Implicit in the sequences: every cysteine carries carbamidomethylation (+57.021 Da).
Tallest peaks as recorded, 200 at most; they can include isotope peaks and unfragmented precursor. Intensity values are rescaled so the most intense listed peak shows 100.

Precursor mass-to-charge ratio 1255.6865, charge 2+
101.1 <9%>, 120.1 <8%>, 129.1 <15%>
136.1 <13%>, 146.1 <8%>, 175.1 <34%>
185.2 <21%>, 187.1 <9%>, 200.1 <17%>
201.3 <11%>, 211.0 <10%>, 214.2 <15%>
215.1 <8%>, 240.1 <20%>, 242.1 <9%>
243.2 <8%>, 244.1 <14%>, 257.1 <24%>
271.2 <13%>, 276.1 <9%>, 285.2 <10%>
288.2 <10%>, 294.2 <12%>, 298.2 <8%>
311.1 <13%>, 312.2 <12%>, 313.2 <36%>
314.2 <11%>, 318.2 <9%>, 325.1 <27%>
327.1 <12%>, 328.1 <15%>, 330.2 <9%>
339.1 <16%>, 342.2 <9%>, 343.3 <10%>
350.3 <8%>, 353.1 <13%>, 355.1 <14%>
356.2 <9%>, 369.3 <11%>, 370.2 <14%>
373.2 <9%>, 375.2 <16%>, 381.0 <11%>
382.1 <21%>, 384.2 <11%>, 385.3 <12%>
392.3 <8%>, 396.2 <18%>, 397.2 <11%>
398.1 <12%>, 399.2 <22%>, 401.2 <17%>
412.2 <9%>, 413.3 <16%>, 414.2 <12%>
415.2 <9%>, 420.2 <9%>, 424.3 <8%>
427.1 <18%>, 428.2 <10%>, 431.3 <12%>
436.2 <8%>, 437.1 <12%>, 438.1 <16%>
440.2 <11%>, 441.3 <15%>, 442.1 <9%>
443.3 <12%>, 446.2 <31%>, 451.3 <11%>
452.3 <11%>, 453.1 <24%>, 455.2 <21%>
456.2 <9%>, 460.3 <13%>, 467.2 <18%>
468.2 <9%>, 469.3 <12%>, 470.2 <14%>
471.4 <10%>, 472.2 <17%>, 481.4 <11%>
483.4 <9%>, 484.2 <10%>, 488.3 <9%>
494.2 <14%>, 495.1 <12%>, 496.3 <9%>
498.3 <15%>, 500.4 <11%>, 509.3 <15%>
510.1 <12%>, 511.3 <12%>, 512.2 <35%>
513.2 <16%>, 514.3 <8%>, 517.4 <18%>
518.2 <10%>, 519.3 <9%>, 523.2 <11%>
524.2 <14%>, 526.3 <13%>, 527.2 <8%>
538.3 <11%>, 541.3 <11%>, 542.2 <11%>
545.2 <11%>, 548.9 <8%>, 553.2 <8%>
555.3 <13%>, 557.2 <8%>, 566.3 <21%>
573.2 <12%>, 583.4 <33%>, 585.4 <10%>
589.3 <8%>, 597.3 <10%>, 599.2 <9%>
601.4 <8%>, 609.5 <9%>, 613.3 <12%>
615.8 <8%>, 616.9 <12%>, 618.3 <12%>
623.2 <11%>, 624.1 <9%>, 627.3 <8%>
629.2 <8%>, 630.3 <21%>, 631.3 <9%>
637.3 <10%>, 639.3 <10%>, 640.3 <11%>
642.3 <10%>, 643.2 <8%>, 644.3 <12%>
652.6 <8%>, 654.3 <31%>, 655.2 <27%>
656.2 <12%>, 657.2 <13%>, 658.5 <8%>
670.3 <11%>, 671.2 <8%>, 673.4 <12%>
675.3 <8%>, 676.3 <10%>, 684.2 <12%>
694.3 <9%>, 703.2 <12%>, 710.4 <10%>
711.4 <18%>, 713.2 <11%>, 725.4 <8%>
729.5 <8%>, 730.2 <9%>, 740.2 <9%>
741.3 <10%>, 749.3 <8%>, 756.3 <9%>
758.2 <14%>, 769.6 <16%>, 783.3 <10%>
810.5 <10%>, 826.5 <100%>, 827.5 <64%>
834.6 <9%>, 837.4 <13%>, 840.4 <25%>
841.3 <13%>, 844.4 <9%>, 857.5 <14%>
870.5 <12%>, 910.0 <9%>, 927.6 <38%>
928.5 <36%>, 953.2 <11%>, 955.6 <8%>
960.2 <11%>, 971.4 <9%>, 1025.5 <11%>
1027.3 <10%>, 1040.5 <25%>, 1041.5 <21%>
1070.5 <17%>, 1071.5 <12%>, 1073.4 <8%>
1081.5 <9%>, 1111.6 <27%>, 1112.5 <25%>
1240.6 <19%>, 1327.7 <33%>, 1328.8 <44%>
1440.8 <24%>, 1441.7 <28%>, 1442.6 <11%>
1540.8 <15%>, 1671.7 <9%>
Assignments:
y1 +R 175.1
y2 +L 288.2
y3 +S 375.2
y4 +A 446.2
y5 +A 517.4
y6 +L 630.3
y7 +V 729.5
y8 +P 826.5
y9 +T 927.6
y10 +L 1040.5
y11 +A 1111.6
y12 +E 1240.6
y13 +S 1327.7
y14 +L 1440.8
b2 +AL 185.2
b3 +Q 313.2
b4 +Q 441.3
b5 +A 512.2
b6 +A 583.4
b7 +A 654.3
b8 +G 711.4
b9 +E 840.4
b10 +M 971.4
b11 +V 1070.5
y2-NH3 271.2
y6-NH3 613.3
b5-H2O 494.2
b6-NH3 566.3
b7-NH3 637.3
b8-NH3 694.3
a3 285.2
a4 413.3
a6 555.3
b5 isotope 513.2
y6 isotope 631.3
y8 isotope 827.5
b9 isotope 841.3
y10 isotope 1041.5
b11 isotope 1071.5
Putative peptide: ALQQAAAGEMVLSEALTPVLAASLR
Estimated confidence: confident
Monoisotopic mass: 2509.3574 Da; Mass error: +0.4 ppm; Explained intensity: 32%; Bond coverage: 23 of 24; Neutral mass: 2509.358 Da

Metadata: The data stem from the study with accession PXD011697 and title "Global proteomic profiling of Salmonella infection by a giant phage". Source organism: Salmonella phage SPN3US. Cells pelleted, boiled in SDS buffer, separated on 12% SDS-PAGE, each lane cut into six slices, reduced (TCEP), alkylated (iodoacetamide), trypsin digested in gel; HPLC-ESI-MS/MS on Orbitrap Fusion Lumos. Sample conditions: material: cells; medium: M9CA medium with glucose. Cleavage enzyme: trypsin. Instrument for these spectra: Orbitrap Fusion Lumos. Fragment tolerance: 0.5 m/z.